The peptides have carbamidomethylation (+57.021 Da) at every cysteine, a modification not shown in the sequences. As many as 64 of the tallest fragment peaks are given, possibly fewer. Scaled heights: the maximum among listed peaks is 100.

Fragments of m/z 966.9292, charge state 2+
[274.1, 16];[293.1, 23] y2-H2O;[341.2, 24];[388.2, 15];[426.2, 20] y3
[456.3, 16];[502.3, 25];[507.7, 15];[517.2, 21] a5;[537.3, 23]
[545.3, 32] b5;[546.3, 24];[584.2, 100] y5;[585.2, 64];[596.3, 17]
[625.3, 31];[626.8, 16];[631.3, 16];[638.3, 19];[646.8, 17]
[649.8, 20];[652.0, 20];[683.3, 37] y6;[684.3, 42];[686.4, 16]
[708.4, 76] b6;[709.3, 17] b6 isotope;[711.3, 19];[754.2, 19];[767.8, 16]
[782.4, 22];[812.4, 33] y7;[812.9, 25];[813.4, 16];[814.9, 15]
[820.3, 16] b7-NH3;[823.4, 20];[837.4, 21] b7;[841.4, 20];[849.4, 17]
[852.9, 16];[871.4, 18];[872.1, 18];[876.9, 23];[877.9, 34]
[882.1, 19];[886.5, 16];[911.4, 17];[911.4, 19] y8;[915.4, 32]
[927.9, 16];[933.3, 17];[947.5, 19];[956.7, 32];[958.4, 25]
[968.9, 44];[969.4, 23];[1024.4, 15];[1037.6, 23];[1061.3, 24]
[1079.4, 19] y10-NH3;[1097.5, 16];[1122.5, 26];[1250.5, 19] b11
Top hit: GMDKIYEGQVEVTGDEY (prob. 99%)
PTMs: none
Calculated monoisotopic mass: 1931.8459 Da
Precursor mass error: -1.0 ppm
Matched intensity: 29%
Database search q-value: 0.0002
Protein: Large ribosomal subunit protein uL18 (RPL5, P46777)
Location: 114-130
Species: Homo sapiens
Measured neutral mass: 1931.844 Da
Order not shown by the fragments: G1-I5, G8-Q9, T13-G14, D15-Y17

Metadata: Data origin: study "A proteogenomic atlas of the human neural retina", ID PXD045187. The sample under study is from Homo sapiens. Experimental condition: material: neural retina; clinical group: healthy (no visual impairment). Enzymatic digestion was performed using chymotrypsin. Instrument | timsTOF Pro 2. MS2 resolution: low (0.5 m/z tolerance).